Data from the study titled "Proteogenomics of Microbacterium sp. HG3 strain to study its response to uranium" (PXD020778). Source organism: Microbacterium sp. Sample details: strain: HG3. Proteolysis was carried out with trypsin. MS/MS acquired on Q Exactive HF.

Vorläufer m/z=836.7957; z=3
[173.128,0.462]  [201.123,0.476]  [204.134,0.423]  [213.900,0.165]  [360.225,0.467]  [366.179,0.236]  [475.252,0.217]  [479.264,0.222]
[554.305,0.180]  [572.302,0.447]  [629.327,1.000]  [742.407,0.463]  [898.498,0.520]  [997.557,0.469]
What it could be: {"SLIDGLSFSLPPNGIVGVIGPN[+0.9840]GVGK": "90%"}
Error: +0.7 ppm; Matched intensity: 94%; Cleavages seen: 9 of 25; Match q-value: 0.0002; Protein: Energy-dependent translational throttle protein EttA (ettA, A0ACD4B1E5); Protein positions: 336-361; Measured neutral mass: 2507.365 Da; Residues whose order the peaks leave open: S1-L2, I3-I15, G17-V18, G23-V24, G25-K26
Annotation: 629.327 = y7, 898.498 = y10, 201.123 = b2, 997.557 = y11, 360.225 = y4, 742.407 = y8, 173.128 = a2, 572.302 = y6, 204.134 = y2, 366.179 = int(PPNG), 479.264 = int(PPNGI), 475.252 = y5